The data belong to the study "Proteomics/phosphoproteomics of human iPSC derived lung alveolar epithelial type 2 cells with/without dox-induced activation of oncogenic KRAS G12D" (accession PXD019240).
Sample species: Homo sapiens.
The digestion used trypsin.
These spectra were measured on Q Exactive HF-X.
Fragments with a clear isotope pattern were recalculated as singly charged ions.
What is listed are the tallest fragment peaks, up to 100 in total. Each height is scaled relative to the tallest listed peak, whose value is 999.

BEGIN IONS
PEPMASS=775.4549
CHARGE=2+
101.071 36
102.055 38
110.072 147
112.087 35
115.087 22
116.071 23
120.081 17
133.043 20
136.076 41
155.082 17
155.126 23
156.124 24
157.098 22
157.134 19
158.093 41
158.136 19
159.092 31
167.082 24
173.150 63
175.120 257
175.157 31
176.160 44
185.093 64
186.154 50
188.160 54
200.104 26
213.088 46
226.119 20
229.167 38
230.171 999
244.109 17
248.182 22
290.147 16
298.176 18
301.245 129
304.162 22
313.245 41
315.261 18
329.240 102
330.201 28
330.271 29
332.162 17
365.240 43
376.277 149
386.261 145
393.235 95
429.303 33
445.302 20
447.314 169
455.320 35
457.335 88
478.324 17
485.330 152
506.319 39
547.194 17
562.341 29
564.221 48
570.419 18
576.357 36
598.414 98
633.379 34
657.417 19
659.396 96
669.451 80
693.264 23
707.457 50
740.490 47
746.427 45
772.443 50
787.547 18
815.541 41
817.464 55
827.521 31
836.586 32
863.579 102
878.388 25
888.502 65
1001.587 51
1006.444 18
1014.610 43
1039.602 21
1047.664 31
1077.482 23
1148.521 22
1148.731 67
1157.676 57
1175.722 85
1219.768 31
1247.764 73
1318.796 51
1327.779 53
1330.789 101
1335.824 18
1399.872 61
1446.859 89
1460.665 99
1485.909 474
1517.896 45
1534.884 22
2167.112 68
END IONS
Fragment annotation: 376.28 (y1+ +K[TMT6plex]), 447.31 (y2+ +A), 576.36 (y3+ +E), 329.24 (b1+ +[TMT6plex]-V), 386.26 (b2+ +G), 485.33 (b3+ +V), 598.41 (b4+ +L), 669.45 (b5+ +A), 740.49 (b6+ +A), 827.52 (b7+ +S), 429.30 (y2-H2O+), 659.40 (y4-CH4SO+), 746.43 (y5-CH4SO+), 817.46 (y6-CH4SO+), 888.50 (y7-CH4SO+), 1001.59 (y8-CH4SO+), 1157.68 (y10-CH4SO+), 1039.60 (b9-CH4SO+), 301.25 (a1+), 457.34 (a3+), 570.42 (a4+), 102.06 (imm(E)), 230.17 (cleaved tag)
Match: [TMT6plex]-VGVLAASM[Oxidation]EAK[TMT6plex]
Confidence in the match: very strong
Alternative assignments: none close
PTMs: a TMT 6/10/11-plex tag on the N-terminus, oxidation on M8 and a TMT 6/10/11-plex tag on K11
Matched intensity: 42%
Cleavages seen: 10 of 10
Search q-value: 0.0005
Organism: Homo sapiens
Observed mass: 1548.895 Da
Order not fixed by the main ion series: none